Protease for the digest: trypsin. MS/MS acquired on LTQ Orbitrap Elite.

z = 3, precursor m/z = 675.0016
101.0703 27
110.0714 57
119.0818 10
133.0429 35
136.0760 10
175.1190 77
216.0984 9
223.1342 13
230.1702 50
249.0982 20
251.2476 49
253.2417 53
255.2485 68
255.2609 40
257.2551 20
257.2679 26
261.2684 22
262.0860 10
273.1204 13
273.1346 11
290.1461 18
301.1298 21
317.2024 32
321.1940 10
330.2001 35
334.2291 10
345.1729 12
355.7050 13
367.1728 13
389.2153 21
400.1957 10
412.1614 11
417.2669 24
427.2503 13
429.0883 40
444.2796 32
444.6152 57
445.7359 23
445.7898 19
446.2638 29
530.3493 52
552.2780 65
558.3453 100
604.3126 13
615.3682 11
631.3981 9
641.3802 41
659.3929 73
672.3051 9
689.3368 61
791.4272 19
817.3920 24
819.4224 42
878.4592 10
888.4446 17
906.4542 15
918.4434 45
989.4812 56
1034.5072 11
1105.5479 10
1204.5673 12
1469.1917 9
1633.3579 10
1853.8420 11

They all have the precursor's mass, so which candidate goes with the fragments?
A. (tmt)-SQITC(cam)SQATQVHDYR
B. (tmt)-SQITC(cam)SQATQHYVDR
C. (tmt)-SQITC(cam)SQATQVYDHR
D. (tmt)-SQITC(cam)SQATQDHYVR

It's B: (tmt)-SQITC(cam)SQATQHYVDR. Match counts for b and y ions: 14 for A, 17 for B, 14 for C and 14 for D.

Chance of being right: 99%
Fragment ions: 101.0703 (immonium Q), 110.0714 (immonium H), 133.0429 (immonium C(cam)), 136.0760 (immonium Y), 175.1190 (y1), 216.0984 (int SQ), 230.1702 (whole tag), 262.0860 (int TC(cam)), 273.1204 (y2-NH3), 273.1346 (int HY-CO), 290.1461 (y2), 301.1298 (int HY), 317.2024 (b1), 345.1729 (y5++), 367.1728 (int TQH), 389.2153 (y3), 400.1957 (y6-H2O++), 417.2669 (a2), 427.2503 (b2-H2O), 530.3493 (a3), 552.2780 (y4), 558.3453 (b3), 631.3981 (a4), 641.3802 (b4-H2O), 659.3929 (b4), 672.3051 (y5-NH3), 689.3368 (y5), 791.4272 (a5), 817.3920 (y6), 819.4224 (b5), 878.4592 (a6), 888.4446 (b6-H2O), 906.4542 (b6), 918.4434 (y7), 989.4812 (y8), 1034.5072 (b7), 1105.5479 (b8), 1204.5673 (y10)